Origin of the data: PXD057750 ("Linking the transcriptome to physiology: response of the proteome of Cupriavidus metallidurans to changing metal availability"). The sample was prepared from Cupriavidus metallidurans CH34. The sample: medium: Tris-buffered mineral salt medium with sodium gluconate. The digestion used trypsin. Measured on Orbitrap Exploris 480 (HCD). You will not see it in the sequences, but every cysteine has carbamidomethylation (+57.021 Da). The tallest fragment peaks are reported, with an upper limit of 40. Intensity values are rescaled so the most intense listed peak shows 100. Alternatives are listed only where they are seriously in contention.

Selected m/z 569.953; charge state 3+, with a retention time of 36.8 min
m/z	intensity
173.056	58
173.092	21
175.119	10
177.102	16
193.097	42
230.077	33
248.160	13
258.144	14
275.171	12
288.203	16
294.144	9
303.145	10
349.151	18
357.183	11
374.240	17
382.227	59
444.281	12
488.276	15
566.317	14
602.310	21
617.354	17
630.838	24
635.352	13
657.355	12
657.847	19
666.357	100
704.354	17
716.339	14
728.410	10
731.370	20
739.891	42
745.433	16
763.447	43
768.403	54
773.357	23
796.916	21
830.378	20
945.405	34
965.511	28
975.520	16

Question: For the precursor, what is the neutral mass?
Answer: 1706.837 Da = 3 × (m/z − 1.00728).

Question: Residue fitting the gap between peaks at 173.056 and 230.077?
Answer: Delta = 57.021; match: glycine (G) (residue mass 57.021).

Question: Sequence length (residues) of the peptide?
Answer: 15 residues long.

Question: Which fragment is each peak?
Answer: y2 +TK (248.16); y4 +PV (444.28); y6 +YR (763.45); y6++ (382.23); y8 +PD (975.52); y9++ +R (566.32); y10++ +E (630.84); y11++ +A (666.36); y12++ +F (739.89); y13++ +G (768.40); y14++ +G (796.92); b2 +DG (173.06); b3 +G (230.08); b8 (830.38); b9 +D (945.41); y6-H2O (745.43); y11-H2O++ (657.36); y11-NH3++ (657.85)

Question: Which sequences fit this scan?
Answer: DGGFAERPDYRPVTK (confidence 99%)

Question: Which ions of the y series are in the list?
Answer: y2, y4, y6, y8, y9, y10, y11, y12, y13 and y14.

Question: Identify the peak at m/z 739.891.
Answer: The ion y12++ gives the peak at m/z 739.891; it corresponds to the last 12 residues (FAERPDYRPVTK), charge 2+.

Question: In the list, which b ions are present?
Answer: b2, b3, b8 and b9.

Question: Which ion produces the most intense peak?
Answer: Identity of m/z 666.357: y11++ - the last 11 residues (AERPDYRPVTK), charge 2+.